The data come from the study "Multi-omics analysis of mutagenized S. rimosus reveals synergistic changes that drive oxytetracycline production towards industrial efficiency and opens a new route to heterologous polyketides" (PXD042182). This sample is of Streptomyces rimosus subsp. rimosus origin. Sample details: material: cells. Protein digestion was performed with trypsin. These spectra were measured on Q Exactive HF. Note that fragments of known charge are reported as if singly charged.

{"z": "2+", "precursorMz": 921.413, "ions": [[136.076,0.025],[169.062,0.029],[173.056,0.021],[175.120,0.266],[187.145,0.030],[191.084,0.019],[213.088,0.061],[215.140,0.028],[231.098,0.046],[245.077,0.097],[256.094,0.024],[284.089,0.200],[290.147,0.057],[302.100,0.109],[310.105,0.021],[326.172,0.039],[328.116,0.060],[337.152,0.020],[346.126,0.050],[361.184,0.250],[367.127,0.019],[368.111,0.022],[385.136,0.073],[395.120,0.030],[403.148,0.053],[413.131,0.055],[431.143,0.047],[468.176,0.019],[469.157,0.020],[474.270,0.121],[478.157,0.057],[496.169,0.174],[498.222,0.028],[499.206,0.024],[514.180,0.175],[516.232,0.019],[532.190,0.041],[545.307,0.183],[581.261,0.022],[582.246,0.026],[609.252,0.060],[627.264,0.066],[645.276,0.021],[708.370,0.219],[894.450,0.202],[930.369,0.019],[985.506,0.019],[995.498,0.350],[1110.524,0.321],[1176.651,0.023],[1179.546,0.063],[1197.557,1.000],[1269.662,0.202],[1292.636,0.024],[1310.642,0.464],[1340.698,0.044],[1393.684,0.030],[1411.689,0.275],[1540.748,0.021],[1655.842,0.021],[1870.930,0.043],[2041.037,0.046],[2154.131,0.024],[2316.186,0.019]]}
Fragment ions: 175.120 y1 +R; 290.147 y2 +D; 361.184 y3 +A; 474.270 y4 +I; 545.307 y5 +A; 708.370 y6 +Y; 894.450 y7 +W; 995.498 y8 +T; 1110.524 y9 +D; 1197.557 y10 +S; 1310.642 y11 +L; 1411.689 y12 +T; 302.100 b3 +EGD; 431.143 b4 +E; 532.190 b5 +T; 645.276 b6 +L; 1179.546 y10-18; 1292.636 y11-18; 1393.684 y12-18; 169.062 b2-18; 284.089 b3-18; 413.131 b4-18; 514.180 b5-18; 627.264 b6-18; 930.369 b9-18; 403.148 a4; 173.056 GD internal; 187.145 TL-28 internal; 213.088 ET-18 internal; 215.140 TL internal; 231.098 ET internal; 245.077 DE internal; 328.116 DET-18 internal; 346.126 DET internal; 136.076 imm Y
Possible identities:
* EGDETLSDTWYAIADR (confidence 99%)
Modifications: none; Formula: C79H116N20O31; Matched intensity: 81%; Cleavages seen: 13 of 15; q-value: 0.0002; Organism: Streptomyces rimosus